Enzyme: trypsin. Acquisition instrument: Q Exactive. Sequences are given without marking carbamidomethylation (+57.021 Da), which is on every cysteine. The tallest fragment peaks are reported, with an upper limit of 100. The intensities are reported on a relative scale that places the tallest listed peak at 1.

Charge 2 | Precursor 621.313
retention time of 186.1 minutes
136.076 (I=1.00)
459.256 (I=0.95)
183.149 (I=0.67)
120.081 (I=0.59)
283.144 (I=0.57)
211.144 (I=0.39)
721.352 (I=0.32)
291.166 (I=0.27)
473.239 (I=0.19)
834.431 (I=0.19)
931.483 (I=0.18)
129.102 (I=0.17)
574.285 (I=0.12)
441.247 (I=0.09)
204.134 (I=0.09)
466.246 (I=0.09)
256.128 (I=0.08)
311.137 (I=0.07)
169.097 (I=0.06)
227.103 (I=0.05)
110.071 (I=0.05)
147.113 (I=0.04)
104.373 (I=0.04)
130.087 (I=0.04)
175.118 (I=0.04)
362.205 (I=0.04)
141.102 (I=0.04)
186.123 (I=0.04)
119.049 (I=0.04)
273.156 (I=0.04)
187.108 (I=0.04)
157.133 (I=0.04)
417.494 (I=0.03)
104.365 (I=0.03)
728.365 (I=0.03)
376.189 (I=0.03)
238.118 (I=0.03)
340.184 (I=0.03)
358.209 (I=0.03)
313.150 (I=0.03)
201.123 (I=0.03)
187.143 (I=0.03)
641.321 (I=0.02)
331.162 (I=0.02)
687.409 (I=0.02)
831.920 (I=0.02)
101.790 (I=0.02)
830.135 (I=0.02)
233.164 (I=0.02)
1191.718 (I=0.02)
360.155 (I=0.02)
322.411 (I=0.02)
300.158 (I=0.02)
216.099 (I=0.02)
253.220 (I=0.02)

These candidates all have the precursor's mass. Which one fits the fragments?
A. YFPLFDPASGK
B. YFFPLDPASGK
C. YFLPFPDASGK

Answer: A

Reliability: confident, 99%
Explained peaks: 120.081: Imm-F | 129.102: y1-H2O | 130.087: y1-NH3 | 136.076: Imm-Y | 141.102: internal PA-CO | 147.113: y1 | 169.097: internal PA | 183.149: internal PL-CO | 186.123: y2-H2O | 187.108: y2-NH3 | 204.134: y2 | 211.144: internal PL | 216.099: internal ASG | 238.118: internal PAS-H2O | 256.128: internal PAS | 273.156: y3-H2O | 283.144: a2 | 291.166: y3 | 311.137: b2 | 313.150: internal PASG | 358.209: internal FPL | 360.155: internal FDP | 362.205: y4 | 376.189: internal LFD | 441.247: y5-H2O | 459.256: y5 | 466.246: y9++ | 473.239: internal PLFD | 574.285: y6 | 721.352: y7 | 834.431: y8 | 931.483: y9